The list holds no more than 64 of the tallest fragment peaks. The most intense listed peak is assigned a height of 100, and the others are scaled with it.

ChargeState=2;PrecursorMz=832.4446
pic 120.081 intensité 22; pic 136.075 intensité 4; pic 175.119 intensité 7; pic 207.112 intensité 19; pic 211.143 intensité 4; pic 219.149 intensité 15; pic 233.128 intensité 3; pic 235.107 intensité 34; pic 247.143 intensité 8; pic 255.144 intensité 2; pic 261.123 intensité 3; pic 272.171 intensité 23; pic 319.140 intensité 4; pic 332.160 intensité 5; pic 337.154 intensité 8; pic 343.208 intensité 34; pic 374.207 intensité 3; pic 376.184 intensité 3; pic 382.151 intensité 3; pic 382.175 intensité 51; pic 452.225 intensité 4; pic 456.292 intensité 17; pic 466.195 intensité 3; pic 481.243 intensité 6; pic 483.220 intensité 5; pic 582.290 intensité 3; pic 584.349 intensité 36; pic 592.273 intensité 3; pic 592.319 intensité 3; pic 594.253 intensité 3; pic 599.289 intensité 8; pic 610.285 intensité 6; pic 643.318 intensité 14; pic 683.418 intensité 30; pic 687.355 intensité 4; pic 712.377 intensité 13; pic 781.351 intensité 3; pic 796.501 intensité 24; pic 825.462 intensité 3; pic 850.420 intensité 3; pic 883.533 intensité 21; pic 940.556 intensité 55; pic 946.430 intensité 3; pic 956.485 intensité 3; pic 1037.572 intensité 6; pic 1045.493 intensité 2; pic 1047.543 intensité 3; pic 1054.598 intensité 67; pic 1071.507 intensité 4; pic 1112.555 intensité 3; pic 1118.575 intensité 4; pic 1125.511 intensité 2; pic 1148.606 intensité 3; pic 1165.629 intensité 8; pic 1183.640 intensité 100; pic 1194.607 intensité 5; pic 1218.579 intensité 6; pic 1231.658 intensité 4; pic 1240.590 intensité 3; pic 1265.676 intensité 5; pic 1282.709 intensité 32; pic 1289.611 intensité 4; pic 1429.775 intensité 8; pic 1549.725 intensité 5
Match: SFFVENGSLVQIAPR
Estimated confidence: very high, 99%
Mods: none | Formula: C76H118N20O22 | Mass error: +1.0 ppm | Intensity explained: 81% | Backbone bonds with an ion: 13 of 14 | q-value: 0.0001 | From protein: Putative zinc metalloprotease SAV1262 (SAV1262, P63332) | Residues: 145-159 | Taxon: Staphylococcus aureus
Marked peaks: y11 1183.64; y10 1054.60; y9 940.56; b3 382.18; y5 584.35; y3 343.21; b2 235.11; y12 1282.71; y6 683.42; y7 796.50; y2 272.17; immonium F 120.08; y8 883.53; a2 207.11; y4 456.29; FV-CO internal 219.15; y11-H2O 1165.63; FV internal 247.14; y13 1429.78; y1 175.12; y10-NH3 1037.57; b4 481.24; b5 610.29; y12-NH3 1265.68; FVE internal 376.18; b5-H2O 592.27; b7 781.35; y11^2 592.32; a5 582.29; y2-NH3 255.14
Likely also present: LPYAFDALEPHFDK (2+, m/z 831.91): b2 211.14; b3 374.21; y5 643.32; y8 956.49; y9 1071.51; y10 1218.58; y11 1289.61; y13 1549.73

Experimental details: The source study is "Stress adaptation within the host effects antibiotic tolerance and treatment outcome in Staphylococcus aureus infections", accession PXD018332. Organism of origin: Staphylococcus aureus. Sample details: extract: insoluble protein fraction, trypsin digest. Enzymatic digestion was performed using trypsin. MS/MS acquired on Q Exactive.